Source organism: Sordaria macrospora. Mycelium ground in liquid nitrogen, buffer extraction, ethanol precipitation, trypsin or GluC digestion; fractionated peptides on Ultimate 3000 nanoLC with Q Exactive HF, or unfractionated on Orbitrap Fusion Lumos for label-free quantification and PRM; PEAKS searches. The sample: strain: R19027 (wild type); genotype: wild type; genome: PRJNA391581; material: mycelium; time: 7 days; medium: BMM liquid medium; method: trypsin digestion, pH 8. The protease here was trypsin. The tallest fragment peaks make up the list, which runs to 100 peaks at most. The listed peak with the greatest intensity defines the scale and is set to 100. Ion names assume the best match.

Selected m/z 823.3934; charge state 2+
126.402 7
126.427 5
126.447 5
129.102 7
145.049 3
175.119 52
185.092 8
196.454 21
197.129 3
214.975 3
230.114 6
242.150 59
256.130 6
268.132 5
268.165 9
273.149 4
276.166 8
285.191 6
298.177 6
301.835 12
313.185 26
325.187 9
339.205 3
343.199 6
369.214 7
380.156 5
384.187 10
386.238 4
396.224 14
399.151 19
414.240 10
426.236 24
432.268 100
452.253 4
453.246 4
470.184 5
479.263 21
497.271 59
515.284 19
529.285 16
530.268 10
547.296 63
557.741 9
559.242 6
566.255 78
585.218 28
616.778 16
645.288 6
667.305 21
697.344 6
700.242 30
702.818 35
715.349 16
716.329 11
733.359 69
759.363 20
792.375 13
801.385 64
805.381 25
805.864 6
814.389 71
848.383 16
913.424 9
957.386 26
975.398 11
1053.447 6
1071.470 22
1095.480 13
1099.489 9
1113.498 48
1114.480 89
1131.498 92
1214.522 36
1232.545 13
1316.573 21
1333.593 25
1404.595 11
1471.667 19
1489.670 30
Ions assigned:
mz,ion
175.12,y1 +R
432.27,y3 +TR
547.30,y4 +D
733.36,y6 +AD
848.38,y7 +D
1131.50,y10 +PGE
566.26,y10^2
1232.55,y11 +T
616.78,y11^2
1333.59,y12 +T
667.31,y12^2
702.82,y13^2 +A
759.36,y14^2 +L
242.15,b3 +GAL
313.19,b4 +A
414.24,b5 +T
515.28,b6 +T
913.42,b10
1099.49,b12 +AD
1214.52,b13 +D
1471.67,b15 +TR
529.29,y4-H2O
530.27,y4-NH3
645.29,y5-NH3
715.35,y6-H2O
716.33,y6-NH3
1113.50,y10-H2O
1114.48,y10-NH3
557.74,y10-NH3^2
1316.57,y12-NH3
396.22,b5-H2O
497.27,b6-H2O
285.19,a4
386.24,a5
814.39,parent-H2O^2
256.13,internal-TPG
399.15,internal-PGED
470.18,internal-PGEDA
585.22,internal-PGEDAD
Best match: GALATTPGEDADDTRR, probability 99%
Elemental formula: C65H108N22O28 | Calculated mass: 1644.7703 Da | Mass error: +1.2 ppm | Bond coverage: 10 of 15 | Stretches of unproven order: G1-A2, P7-E9, A11-D12, T14-R15